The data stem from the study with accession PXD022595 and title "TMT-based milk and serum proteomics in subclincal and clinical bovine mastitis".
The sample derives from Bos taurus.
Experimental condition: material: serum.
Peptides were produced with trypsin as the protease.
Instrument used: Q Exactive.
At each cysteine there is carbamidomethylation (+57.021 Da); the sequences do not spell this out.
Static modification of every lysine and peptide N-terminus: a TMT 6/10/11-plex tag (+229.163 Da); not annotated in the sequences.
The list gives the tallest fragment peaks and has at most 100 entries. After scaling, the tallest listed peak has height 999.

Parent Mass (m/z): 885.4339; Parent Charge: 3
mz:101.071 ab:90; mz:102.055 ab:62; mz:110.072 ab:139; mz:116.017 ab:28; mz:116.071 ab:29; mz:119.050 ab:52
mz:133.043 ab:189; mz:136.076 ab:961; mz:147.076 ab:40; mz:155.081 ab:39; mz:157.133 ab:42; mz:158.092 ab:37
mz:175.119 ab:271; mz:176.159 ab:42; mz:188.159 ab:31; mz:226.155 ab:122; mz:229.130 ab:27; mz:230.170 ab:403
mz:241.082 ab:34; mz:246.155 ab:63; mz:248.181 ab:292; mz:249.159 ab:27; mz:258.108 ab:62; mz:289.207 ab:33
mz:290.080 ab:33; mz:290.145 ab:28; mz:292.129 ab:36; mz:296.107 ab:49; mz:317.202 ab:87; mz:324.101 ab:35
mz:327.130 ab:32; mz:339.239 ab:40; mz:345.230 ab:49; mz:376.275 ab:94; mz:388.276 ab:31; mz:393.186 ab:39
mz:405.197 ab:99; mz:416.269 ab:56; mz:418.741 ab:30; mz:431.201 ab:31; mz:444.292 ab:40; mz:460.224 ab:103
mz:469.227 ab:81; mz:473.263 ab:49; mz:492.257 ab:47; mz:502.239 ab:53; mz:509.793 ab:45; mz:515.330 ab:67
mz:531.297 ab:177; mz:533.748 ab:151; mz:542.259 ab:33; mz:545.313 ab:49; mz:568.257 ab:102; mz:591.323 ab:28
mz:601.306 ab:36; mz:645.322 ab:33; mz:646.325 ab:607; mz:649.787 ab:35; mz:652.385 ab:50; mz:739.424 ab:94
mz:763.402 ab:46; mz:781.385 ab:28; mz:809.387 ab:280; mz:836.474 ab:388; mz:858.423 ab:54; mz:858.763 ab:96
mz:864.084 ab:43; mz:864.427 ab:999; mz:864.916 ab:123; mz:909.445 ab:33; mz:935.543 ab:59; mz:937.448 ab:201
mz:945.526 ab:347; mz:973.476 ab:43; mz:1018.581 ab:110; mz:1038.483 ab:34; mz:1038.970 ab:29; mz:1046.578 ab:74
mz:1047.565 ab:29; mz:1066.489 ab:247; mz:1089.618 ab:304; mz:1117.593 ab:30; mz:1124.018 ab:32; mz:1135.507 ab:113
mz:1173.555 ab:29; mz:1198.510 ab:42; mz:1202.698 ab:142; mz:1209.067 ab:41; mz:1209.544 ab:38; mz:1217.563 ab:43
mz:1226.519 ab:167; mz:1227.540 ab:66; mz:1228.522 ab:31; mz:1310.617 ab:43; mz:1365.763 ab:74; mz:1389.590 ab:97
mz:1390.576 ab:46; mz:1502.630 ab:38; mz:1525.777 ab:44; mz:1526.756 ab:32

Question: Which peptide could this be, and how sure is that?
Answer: SVDNYQECYLAM[+15.9949]VPSHAVVAR - fairly confident / SVDNYEQCYLAM[+15.9949]VPSHAVVAR - doubtful

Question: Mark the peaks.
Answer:
m/z 175.119: y(1)
m/z 246.155: y(2)
m/z 444.292: y(4)
m/z 515.330: y(5)
m/z 652.385: y(6)
m/z 739.424: y(7)
m/z 836.474: y(8)
m/z 418.741: y(8)^2+
m/z 935.543: y(9)
m/z 317.202: b(1)
m/z 416.269: b(2)
m/z 531.297: b(3)
m/z 158.092: y(1)-NH3
m/z 229.130: y(2)-NH3
m/z 1018.581: y(10)-CH4SO
m/z 1089.618: y(11)-CH4SO
m/z 1202.698: y(12)-CH4SO
m/z 1365.763: y(13)-CH4SO
m/z 289.207: a(1)
m/z 388.276: a(2)
m/z 393.186: int PSHA
m/z 492.257: int PSHAV
m/z 591.323: int PSHAVV
m/z 101.071: imm. Q
m/z 102.055: imm. E
m/z 110.072: imm. H
m/z 133.043: imm. C(cam)
m/z 136.076: imm. Y
m/z 230.170: intact tag

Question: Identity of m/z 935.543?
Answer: m/z 935.543 = y(9); the last 9 residues (VPSHAVVAR), charge 1+.

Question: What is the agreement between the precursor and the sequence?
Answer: Compared with the calculated m/z (885.4350), the error amounts to -1.2 ppm.